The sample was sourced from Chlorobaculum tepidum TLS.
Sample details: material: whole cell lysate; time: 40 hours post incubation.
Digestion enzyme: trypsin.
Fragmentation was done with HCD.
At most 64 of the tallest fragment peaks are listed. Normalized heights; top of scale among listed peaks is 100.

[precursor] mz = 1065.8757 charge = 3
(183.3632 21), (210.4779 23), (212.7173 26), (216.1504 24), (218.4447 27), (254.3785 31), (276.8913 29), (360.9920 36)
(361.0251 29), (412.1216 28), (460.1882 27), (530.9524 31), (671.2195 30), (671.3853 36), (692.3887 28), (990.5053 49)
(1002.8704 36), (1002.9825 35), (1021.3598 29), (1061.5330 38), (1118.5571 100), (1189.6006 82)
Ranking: {"GKEIALGQYSQGADIIYQAAGASGMGVIEAAR": "low"}
Neutral mass: 3194.605 Da
Peaks accounted for: 990.5053 y10, 1061.5330 y11, 1118.5571 y12, 1189.6006 y13